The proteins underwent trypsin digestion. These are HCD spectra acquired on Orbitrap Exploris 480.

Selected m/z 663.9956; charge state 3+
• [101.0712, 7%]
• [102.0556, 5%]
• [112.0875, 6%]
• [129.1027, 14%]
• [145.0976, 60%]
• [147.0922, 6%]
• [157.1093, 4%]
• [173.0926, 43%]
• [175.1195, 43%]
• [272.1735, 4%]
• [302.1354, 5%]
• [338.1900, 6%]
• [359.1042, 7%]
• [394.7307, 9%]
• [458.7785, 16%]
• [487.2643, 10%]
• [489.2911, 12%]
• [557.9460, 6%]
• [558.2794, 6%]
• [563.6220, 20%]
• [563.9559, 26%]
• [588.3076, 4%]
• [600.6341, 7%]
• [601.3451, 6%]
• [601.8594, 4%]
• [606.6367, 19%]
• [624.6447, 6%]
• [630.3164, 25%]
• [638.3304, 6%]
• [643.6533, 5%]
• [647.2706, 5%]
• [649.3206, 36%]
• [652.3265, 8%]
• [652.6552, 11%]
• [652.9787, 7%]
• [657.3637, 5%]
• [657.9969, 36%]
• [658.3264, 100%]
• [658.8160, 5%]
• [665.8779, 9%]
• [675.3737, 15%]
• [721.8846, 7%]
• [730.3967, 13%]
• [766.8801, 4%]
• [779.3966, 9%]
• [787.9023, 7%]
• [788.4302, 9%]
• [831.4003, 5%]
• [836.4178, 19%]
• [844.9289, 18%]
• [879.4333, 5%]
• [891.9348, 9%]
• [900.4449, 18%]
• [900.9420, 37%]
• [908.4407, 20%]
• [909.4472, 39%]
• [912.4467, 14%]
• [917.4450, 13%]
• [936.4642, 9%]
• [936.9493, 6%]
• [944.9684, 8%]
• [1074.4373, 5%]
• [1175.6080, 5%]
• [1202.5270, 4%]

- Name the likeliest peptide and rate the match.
  TAENDEEREKLWSARR - highly likely, 90%

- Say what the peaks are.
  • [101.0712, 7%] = unassigned
• [102.0556, 5%] = imm E
• [112.0875, 6%] = imm R-NH3
• [129.1027, 14%] = unassigned
• [145.0976, 60%] = a2
• [147.0922, 6%] = unassigned
• [157.1093, 4%] = y1-H2O
• [173.0926, 43%] = b2
• [175.1195, 43%] = y1
• [272.1735, 4%] = unassigned
• [302.1354, 5%] = b3
• [338.1900, 6%] = y5^2
• [359.1042, 7%] = unassigned
• [394.7307, 9%] = y6^2
• [458.7785, 16%] = y7^2
• [487.2643, 10%] = unassigned
• [489.2911, 12%] = y4
• [557.9460, 6%] = unassigned
• [558.2794, 6%] = unassigned
• [563.6220, 20%] = y13^3
• [563.9559, 26%] = y13^3 iso1
• [588.3076, 4%] = unassigned
• [600.6341, 7%] = unassigned
• [601.3451, 6%] = y9^2
• [601.8594, 4%] = unassigned
• [606.6367, 19%] = y14^3
• [624.6447, 6%] = unassigned
• [630.3164, 25%] = y15^3
• [638.3304, 6%] = unassigned
• [643.6533, 5%] = unassigned
• [647.2706, 5%] = unassigned
• [649.3206, 36%] = unassigned
• [652.3265, 8%] = unassigned
• [652.6552, 11%] = unassigned
• [652.9787, 7%] = unassigned
• [657.3637, 5%] = y5-H2O
• [657.9969, 36%] = prec-H2O^3
• [658.3264, 100%] = prec-NH3^3
• [658.8160, 5%] = unassigned
• [665.8779, 9%] = y10^2
• [675.3737, 15%] = y5
• [721.8846, 7%] = y11-NH3^2
• [730.3967, 13%] = y11^2
• [766.8801, 4%] = unassigned
• [779.3966, 9%] = y12-NH3^2
• [787.9023, 7%] = y12^2
• [788.4302, 9%] = unassigned
• [831.4003, 5%] = unassigned
• [836.4178, 19%] = y13-NH3^2
• [844.9289, 18%] = y13^2
• [879.4333, 5%] = unassigned
• [891.9348, 9%] = unassigned
• [900.4449, 18%] = y14-H2O^2
• [900.9420, 37%] = y14-NH3^2
• [908.4407, 20%] = b15^2
• [909.4472, 39%] = y14^2
• [912.4467, 14%] = unassigned
• [917.4450, 13%] = unassigned
• [936.4642, 9%] = y15-NH3^2
• [936.9493, 6%] = unassigned
• [944.9684, 8%] = y15^2
• [1074.4373, 5%] = b9
• [1175.6080, 5%] = unassigned
• [1202.5270, 4%] = b10